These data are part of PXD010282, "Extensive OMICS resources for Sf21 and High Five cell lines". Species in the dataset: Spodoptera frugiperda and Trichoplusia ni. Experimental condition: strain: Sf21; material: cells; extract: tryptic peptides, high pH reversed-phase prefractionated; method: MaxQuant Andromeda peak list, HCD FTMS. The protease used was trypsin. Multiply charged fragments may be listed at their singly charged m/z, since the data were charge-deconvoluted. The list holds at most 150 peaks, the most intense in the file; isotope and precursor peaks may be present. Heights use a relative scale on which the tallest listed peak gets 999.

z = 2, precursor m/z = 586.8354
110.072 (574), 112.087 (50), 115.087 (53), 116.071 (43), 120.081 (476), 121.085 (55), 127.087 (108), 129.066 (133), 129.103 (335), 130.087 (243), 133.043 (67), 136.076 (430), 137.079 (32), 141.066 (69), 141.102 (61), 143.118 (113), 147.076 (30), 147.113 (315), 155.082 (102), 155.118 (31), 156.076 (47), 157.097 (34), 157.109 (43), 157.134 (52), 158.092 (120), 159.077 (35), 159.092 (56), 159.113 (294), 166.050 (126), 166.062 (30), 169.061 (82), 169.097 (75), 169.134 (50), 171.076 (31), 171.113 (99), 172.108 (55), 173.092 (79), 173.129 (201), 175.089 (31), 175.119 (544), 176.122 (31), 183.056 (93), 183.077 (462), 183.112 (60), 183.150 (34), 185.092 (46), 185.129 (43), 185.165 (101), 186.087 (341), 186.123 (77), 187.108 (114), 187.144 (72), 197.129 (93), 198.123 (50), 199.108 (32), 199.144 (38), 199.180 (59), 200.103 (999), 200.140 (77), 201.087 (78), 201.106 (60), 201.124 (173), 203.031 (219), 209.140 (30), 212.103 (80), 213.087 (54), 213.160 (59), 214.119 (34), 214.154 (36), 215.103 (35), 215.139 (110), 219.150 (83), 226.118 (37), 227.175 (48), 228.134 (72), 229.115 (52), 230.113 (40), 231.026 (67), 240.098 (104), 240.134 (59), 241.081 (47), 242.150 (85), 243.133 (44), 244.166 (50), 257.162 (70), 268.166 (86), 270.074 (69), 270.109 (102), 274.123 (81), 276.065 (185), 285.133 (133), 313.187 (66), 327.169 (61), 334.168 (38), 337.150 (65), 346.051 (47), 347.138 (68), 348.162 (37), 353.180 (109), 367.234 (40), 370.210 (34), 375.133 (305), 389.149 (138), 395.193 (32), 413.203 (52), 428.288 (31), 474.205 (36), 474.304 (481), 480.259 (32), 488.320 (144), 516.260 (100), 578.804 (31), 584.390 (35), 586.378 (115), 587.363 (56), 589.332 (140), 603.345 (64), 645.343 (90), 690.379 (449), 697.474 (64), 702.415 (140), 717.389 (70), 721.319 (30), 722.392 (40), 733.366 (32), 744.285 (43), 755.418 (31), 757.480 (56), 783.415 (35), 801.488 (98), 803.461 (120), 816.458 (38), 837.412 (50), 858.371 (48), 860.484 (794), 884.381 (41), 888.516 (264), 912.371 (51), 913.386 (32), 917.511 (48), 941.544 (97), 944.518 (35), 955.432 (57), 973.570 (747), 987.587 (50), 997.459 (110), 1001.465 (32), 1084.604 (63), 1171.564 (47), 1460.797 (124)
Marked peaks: imm. R-NH3 112.09 | y1-H2O 157.11 | y1-NH3 158.09 | a2 172.11 | y1 175.12 | y1 13C 176.12 | b2-NH3 183.08 | b2 200.10 | b2 13C 201.11 | y2-NH3 257.16 | b3 313.19 | b4-NH3 353.18 | b4 370.21 | y4 474.30 | y5 589.33 | y6 690.38 | y7 803.46 | y8 860.48 | y9 973.57 | y10-NH3 1084.60
Rank 1: AQLGITDSLVR
Conf.: 99%
Other possibilities: none in contention
Modified residues: none | Theoretical neutral mass: 1171.6561 Da | Explained intensity: 32% | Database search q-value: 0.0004